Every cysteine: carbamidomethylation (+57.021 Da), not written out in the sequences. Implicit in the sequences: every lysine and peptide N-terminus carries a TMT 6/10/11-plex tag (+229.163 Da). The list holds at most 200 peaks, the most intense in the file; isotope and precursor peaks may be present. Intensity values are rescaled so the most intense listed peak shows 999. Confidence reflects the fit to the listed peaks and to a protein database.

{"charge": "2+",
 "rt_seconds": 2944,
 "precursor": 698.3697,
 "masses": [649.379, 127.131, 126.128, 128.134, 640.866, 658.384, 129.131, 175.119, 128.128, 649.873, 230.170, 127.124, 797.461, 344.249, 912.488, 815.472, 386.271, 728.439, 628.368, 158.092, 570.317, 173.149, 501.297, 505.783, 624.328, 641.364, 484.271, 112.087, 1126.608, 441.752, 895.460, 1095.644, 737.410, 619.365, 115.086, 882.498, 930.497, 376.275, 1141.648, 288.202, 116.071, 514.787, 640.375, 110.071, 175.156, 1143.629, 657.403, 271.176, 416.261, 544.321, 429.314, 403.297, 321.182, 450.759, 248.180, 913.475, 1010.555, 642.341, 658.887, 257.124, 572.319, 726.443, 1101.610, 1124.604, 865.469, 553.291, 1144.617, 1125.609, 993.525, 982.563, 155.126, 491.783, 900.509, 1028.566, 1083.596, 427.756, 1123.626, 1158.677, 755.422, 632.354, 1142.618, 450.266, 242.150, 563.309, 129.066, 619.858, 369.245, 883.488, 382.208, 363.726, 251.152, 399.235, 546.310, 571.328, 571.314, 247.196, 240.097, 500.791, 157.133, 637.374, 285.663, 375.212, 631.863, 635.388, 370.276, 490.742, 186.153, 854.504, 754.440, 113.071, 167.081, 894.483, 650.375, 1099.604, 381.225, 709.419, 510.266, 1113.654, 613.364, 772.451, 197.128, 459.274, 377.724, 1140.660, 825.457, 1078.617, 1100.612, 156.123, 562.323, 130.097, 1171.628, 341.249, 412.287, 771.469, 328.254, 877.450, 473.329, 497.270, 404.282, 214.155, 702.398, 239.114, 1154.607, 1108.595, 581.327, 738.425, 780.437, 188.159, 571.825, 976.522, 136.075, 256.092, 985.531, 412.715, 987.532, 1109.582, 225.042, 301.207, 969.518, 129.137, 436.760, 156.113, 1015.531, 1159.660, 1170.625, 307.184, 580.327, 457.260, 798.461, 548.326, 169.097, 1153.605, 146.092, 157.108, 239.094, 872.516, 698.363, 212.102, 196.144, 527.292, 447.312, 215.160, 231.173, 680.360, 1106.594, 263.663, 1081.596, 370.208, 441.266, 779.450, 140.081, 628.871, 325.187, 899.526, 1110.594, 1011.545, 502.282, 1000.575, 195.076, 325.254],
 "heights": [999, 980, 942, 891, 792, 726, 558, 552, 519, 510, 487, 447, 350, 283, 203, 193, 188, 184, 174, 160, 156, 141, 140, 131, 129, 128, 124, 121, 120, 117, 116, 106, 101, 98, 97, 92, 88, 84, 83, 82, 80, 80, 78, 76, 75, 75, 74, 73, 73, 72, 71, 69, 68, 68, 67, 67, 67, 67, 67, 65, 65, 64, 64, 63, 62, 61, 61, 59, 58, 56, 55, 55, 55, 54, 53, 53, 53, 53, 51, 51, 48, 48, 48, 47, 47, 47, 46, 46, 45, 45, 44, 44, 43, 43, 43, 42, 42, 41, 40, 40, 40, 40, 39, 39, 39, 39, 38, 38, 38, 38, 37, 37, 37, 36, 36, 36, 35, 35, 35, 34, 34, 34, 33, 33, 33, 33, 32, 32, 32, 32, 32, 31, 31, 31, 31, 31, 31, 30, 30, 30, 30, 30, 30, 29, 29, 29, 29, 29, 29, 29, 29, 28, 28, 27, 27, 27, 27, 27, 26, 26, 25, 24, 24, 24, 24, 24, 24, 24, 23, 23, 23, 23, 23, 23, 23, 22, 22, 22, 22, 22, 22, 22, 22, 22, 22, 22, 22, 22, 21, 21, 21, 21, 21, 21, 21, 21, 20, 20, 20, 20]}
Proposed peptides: {"RDS[Phospho]ALQQLR": "very high, 99%"}
Modifications: phosphorylation on S3 | Chemical formula: C52[13C]4H100N18[15N]O20P | Calculated mass: 1394.7234 Da | Precursor mass error: +1.0 ppm | Intensity explained: 50% | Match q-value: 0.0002 | Observed mass: 1394.725 Da
Labelled peaks:
Imm-R-NH3: 112.087
reporter: 126.128
reporter: 127.124
reporter: 127.131
reporter: 128.128
reporter: 128.134
reporter: 129.131
reporter: 129.137
y1-H2O: 157.108
y1-NH3: 158.092
y1: 175.119
whole tag: 230.170
whole tag M+1: 231.173
y2-NH3: 271.176
y2: 288.202
b4-H3PO4++: 321.182
int LQQ: 370.208
b5-H3PO4++: 377.724
b1: 386.271
y3-NH3: 399.235
y3: 416.261
b6-H3PO4++: 441.752
b2-NH3: 484.271
b6++: 490.742
b2: 501.297
b7-H3PO4++: 505.783
y4-NH3: 527.292
y4: 544.321
b8-H3PO4++: 562.323
b3-H3PO4: 570.317
y5-NH3: 640.375
prec-H3PO4++: 649.379
y5: 657.403
prec++: 698.363
y6: 728.439
b5-H3PO4: 754.440
y7-H3PO4: 797.461
y7-H3PO4 M+1: 798.461
b6-H3PO4: 882.498
y8-H3PO4: 912.488
b7-H3PO4: 1010.555

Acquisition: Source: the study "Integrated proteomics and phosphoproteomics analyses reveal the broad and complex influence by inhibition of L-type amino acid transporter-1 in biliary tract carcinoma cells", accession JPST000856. The sample analysed here came from Homo sapiens. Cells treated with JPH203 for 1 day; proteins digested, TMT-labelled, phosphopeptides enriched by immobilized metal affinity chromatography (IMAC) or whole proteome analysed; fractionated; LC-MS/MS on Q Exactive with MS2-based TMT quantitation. The sample: strain: HuCCT1; material: biliary tract cancer cells; extract: IMAC phosphopeptide enrichment. Enzyme: trypsin. Spectra were acquired on Q Exactive.